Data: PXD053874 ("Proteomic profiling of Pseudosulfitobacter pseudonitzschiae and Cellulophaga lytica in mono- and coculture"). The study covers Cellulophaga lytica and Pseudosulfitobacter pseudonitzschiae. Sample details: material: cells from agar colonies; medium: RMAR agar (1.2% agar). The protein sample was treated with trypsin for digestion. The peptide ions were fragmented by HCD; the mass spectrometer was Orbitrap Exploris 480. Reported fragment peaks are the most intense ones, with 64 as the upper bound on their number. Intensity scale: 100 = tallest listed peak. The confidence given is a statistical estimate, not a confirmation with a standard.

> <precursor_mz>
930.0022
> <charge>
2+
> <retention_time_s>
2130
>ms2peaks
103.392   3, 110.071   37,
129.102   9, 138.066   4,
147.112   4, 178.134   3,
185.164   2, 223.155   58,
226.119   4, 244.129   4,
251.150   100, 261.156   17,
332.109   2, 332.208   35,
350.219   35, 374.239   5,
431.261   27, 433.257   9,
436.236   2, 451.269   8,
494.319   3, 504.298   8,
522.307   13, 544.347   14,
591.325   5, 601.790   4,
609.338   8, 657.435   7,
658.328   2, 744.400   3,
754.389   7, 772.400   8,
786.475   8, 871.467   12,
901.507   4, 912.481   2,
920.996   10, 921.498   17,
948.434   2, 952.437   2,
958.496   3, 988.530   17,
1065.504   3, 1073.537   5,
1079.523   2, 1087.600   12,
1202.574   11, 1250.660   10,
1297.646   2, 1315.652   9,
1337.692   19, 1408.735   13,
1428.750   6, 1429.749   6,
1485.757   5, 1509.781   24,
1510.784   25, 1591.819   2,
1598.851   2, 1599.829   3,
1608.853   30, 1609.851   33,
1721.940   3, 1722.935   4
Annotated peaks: y1 = 147.112, y2 = 261.156, y3 = 374.239, y4 = 431.261, y5 = 544.347, y6 = 657.435, y7 = 786.475, y8 = 901.507, y9 = 988.530, y10 = 1087.600, y11 = 1250.660, y12 = 1337.692, y13 = 1408.735, y14 = 1509.781, y15 = 1608.853, y16 = 1721.940, b2 = 251.150, b3 = 350.219, b4 = 451.269, b5 = 522.307, b6 = 609.338, b7 = 772.400, b8 = 871.467, b8 2+ = 436.236, b9 = 958.496, b10 = 1073.537, b11 = 1202.574, b11 2+ = 601.790, b12 = 1315.652, b12 2+ = 658.328, b13 = 1428.750, b14 = 1485.757, b15 = 1598.851, y1-H2O = 129.102, y2-NH3 = 244.129, y15-NH3 = 1591.819, b3-H2O = 332.208, b4-H2O = 433.257, b5-H2O = 504.298, b6-H2O = 591.325, b7-H2O = 754.389, b12-H2O = 1297.646, a2 = 223.155, a7 = 744.400, prec-H2O 2+ = 920.996, prec-NH3 2+ = 921.498, int SDE = 332.109, H immonium = 110.071, b13 iso1 = 1429.749, y14 iso1 = 1510.784, y15 iso1 = 1609.851, y16 iso1 = 1722.935
Possible sequences:
1) HLVTASYVSDELLGLNK [0.99]
PTMs: none; Formula: C83H135N21O27; Monoisotopic mass: 1857.9836 Da; Share of listed intensity explained: 96%; From protein: Saccharopine dehydrogenase (NADP(+), L-lysine-forming) (Celly_0913, F0RDJ7); Position in protein: 97-113